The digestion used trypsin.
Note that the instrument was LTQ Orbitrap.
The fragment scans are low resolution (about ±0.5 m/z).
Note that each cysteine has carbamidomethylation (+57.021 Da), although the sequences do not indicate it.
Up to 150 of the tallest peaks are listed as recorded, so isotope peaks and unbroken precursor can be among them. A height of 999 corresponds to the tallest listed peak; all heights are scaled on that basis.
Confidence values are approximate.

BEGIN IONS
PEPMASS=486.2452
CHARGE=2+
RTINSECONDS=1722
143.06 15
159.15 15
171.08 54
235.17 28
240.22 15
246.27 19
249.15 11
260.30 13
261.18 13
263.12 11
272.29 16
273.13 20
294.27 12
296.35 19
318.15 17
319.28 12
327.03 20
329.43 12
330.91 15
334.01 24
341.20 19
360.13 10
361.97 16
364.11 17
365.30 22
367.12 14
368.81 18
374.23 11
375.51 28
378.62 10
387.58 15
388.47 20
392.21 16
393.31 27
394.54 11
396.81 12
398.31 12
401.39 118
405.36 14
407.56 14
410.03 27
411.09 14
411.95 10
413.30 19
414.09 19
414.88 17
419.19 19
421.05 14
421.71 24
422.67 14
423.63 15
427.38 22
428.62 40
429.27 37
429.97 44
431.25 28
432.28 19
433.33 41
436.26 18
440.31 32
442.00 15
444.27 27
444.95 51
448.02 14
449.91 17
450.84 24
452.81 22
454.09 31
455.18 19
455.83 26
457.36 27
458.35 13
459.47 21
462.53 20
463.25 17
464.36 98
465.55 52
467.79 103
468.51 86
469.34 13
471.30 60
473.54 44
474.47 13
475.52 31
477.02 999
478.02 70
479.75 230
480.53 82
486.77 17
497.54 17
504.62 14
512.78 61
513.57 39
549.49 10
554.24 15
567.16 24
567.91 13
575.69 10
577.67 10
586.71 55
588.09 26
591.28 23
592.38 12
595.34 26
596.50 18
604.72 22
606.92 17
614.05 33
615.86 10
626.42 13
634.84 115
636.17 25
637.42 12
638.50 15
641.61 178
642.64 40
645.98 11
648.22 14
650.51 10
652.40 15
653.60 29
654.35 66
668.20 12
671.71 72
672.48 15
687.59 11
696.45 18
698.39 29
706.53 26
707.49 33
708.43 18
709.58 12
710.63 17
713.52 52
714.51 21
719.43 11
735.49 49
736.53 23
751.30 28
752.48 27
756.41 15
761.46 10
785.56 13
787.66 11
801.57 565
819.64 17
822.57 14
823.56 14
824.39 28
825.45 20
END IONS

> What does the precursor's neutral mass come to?
The value is 970.476 Da, the product of (m/z − 1.00728) and 2.

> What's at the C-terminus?
Lysine, written K.

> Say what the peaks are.
| m/z | ion |
|---|---|
| 365.30 | y3 +AFK |
| 654.35 | y6 +SSD |
| 801.57 | y7 +F |
| 401.39 | y7^2 |
| 171.08 | b2 +AV |
| 464.36 | a5 |
| 477.02 | parent-H2O^2 |

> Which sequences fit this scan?
AVFSSDAFK
Match probability: 0.99

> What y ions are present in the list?
y3, y6 and y7.

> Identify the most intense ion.
The identity of the m/z 477.02 peak is parent-H2O^2: the whole peptide after loss of water.

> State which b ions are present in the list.
b2.

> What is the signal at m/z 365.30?
That's y3 at m/z 365.30, in other words the last 3 residues (AFK), charge 1+.